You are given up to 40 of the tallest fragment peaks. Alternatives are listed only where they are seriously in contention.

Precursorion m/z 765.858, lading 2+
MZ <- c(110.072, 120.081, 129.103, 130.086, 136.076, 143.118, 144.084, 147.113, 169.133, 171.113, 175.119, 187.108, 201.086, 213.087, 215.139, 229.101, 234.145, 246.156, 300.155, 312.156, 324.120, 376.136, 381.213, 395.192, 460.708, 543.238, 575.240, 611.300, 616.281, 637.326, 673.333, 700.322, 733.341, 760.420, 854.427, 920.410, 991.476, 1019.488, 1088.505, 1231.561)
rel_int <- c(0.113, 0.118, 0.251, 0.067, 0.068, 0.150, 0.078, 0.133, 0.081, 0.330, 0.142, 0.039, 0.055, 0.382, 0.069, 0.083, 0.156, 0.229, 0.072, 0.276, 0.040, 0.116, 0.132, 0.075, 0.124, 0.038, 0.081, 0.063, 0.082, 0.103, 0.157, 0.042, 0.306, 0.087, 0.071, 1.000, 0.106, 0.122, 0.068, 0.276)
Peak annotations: 120.081 [imm. F], 143.118 [a(2)+], 171.113 [b(2)+], 175.119 [y(1)+], 201.086 [int AE], 213.087 [int PD], 246.156 [y(2)+], 300.155 [b(3)+], 312.156 [int PDV], 460.708 [y(8)++], 611.300 [b(6)+], 616.281 [y(11)++], 920.410 [y(8)+], 1019.488 [y(9)+], 1231.561 [y(11)+]
Interpretation: VAEPDVPGEEFDAR [90%]
Modifications: none | Formula: C66H99N17O25 | Monoisotopic mass: 1529.6998 Da | From protein: PD-(D/E)XK endonuclease-like domain-containing protein (MXAN_2616, Q1D938) | Residues the ladder does not order: V1-A2, P4-D5, P7-D12

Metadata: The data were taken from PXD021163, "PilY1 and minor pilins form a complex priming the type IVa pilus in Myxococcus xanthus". Organism(s): Myxococcus xanthus DK 1622. The sample: strain: DK1622 derivative. Digest: trypsin. The measurements were made on Q Exactive.